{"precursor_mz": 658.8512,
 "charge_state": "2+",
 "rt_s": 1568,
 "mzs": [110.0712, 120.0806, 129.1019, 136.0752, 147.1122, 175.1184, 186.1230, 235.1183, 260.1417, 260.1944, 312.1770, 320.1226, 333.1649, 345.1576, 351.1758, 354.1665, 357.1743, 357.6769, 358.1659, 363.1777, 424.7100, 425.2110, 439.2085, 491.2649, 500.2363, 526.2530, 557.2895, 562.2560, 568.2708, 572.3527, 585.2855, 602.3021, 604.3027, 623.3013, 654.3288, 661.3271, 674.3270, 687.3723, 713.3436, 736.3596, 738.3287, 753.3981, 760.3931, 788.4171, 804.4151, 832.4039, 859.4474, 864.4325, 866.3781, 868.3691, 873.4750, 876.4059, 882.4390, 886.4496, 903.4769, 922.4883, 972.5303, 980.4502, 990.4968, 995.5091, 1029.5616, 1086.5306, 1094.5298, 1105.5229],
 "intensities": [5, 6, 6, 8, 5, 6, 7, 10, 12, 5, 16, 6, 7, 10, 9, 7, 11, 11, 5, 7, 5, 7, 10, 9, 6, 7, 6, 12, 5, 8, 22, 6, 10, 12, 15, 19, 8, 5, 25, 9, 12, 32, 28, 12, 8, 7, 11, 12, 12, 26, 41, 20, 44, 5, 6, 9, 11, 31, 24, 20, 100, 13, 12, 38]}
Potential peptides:
1. C(+71.04)IGVLVVGQSDR: leaning, 70%
2. something unlisted: doubtful, 30%
Assignments:
m/z 1029.5616: y10+
m/z 873.4750: y8+
m/z 760.3931: y7+
m/z 661.3271: y6+
m/z 562.2560: y5+
m/z 260.1417: a2+
m/z 345.1576: b3+
m/z 175.1184: y1+

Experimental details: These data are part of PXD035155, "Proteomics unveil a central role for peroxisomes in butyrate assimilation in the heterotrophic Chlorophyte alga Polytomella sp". The sample is from Polytomella sp. SAG 198.80. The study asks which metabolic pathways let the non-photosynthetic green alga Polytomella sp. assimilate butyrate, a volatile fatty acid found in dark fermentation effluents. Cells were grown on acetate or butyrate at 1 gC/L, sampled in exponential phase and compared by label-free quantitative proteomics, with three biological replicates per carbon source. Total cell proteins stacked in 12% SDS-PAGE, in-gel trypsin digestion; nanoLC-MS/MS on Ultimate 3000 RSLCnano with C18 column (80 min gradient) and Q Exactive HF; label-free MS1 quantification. Sample conditions: strain: SAG 198.80; material: cells; medium: HBP medium with butyrate (1 gC/L); time: exponential growth phase. Protease used: trypsin. Instrument of acquisition: Q Exactive HF.